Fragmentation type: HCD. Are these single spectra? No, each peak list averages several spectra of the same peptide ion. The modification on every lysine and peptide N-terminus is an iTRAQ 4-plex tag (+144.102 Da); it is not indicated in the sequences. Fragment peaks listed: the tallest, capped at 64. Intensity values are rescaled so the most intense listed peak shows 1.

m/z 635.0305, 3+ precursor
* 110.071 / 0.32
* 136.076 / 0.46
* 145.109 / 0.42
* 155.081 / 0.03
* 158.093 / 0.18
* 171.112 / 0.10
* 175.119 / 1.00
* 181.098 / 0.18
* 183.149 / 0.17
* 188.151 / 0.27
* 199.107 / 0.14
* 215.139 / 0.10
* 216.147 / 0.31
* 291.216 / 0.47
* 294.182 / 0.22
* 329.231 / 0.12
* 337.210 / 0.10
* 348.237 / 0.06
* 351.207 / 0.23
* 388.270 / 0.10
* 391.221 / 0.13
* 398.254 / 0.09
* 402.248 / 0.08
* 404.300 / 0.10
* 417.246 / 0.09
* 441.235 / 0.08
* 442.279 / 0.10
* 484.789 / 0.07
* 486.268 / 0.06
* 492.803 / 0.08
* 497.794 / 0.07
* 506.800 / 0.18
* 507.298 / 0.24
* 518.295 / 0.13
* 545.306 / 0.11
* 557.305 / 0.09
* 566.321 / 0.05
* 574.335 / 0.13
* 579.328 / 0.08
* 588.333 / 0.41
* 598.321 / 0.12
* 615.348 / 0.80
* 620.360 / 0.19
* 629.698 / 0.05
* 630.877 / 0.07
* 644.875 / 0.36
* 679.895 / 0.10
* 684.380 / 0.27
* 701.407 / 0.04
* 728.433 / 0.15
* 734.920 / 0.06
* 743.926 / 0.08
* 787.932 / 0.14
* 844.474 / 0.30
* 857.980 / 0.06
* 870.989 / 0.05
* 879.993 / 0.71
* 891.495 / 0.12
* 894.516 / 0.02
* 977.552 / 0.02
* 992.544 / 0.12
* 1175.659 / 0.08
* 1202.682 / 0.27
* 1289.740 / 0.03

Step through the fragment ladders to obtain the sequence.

In neutral form, the 3+ precursor at m/z 635.0305 has a mass of 1902.070 Da.

The y ions, taken from the C-terminus, build up from water plus a proton (19.018):
y1 175.119: +156.101 = R
y3 417.246: +242.127 = a gap consistent with E + L/I
y4 518.295: +101.049 = T
y5 615.348: +97.053 = P
y6 728.433: +113.085 = L/I
y7 891.495: +163.062 = Y
y8 992.544: +101.049 = T
y10 1202.682: +210.138 = a gap consistent with L/I + P
Mass difference, last y ion to MH+: 700.39 = a gap that this step does not resolve

b ladder, read from the N-terminal end, beginning with a proton (1.007):
b1 216.147: +215.140 = A with the terminal +144.10
b2 329.231: +113.084 = L/I
b4 545.306: +216.075 = a gap consistent with C + L/I, or D + T, or E + S
b5 701.407: +156.101 = R
b? 1175.659: +474.252 = a gap that this step does not resolve

Result: AL(216.075 Da)R(210.138 Da)TYLPT(242.127 Da)R, incomplete where a mass is shown. Each L may be isoleucine.

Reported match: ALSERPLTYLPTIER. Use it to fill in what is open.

216.075 = SE (calculated 216.075)
210.138 = PL (calculated 210.137)
242.127 = IE (calculated 242.127)
Total: 1902.070 Da calculated, 1902.070 Da from the precursor.

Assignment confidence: 0.99
Ions assigned: 175.119 (y1), 615.348 (y5), 136.076 (Imm-Y), 145.109 (cleaved tag), 588.333 (b9^2+), 644.875 (b10^2+), 216.147 (b1), 844.474 (y14^2+), 188.151 (a1), 684.380 (b5-NH3), 1202.682 (y10), 351.207 (b5^2+), 506.800 (b8^2+), 181.098 (int. PT-H2O), 158.093 (y1-NH3), 728.433 (y6), 787.932 (y13^2+), 199.107 (int. PT), 518.295 (y4), 391.221 (b6-NH3^2+), 992.544 (y8), 891.495 (y7), 329.231 (b2), 598.321 (y5-NH3), 545.306 (b4), 388.270 (a3), 679.895 (y11^2+), 215.139 (int. LT), 171.112 (int. PT-CO), 417.246 (y3), 398.254 (b3-H2O), 579.328 (b9-H2O^2+), 441.235 (int. PTIE), 743.926 (b12^2+), 1175.659 (b9), 497.794 (b8-H2O^2+), 734.920 (b12-H2O^2+), 486.268 (int. LSER), 701.407 (b5), 894.516 (b7-NH3)